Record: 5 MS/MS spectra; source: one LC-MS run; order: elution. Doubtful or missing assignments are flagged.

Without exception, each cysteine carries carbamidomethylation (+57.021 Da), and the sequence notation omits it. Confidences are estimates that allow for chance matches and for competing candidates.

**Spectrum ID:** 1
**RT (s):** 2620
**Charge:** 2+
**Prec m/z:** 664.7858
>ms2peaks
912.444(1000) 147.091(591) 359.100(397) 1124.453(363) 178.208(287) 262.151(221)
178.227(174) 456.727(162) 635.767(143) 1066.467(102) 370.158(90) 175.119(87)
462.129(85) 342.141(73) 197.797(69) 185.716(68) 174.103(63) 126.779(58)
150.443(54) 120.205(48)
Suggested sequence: no confident match

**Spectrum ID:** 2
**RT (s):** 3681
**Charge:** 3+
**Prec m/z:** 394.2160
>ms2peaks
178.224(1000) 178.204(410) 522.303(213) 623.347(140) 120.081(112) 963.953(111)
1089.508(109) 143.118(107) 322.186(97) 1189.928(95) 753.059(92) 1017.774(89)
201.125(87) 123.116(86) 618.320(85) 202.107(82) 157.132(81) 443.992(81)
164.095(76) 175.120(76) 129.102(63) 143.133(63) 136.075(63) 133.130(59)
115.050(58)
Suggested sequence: SK(gg)DITSLFR - high
Identified fragments: 120.081 immonium F, 175.120 y1, 322.186 y2, 522.303 y4, 623.347 y5

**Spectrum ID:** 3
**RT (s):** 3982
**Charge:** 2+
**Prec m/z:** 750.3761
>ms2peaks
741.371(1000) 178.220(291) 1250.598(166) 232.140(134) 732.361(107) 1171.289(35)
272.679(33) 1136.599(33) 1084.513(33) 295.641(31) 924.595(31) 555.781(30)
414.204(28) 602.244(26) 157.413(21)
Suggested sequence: unknown

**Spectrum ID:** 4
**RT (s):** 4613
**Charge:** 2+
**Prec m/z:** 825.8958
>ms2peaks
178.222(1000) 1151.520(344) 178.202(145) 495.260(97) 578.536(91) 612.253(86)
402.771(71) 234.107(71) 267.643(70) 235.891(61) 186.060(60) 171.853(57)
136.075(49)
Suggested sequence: EGITVYSMQFGGYAK - low
Identified fragments: 136.075 immonium Y, 495.260 y5, 1151.520 y10

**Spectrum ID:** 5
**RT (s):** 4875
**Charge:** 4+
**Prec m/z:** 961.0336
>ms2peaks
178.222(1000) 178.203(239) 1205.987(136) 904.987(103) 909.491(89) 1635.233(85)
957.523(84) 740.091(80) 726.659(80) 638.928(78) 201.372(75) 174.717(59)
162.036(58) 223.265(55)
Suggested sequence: unknown

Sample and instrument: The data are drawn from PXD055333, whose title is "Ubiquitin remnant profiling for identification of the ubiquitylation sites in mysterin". The sample was prepared from Homo sapiens. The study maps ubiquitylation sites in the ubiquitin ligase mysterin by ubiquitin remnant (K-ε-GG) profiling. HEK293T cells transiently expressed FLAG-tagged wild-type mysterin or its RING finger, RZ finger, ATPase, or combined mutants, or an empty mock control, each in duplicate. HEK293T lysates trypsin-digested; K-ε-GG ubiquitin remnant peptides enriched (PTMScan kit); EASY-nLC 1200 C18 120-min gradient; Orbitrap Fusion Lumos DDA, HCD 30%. Conditions of this sample: strain: HEK293T; material: cells; genotype: mysterin RING finger and RZ finger mutant (H4014N/H4509A) overexpression; extract: K-ε-GG ubiquitin remnant peptide enrichment. Digestion enzyme: trypsin. Spectra were recorded on Orbitrap Fusion Lumos using HCD fragmentation.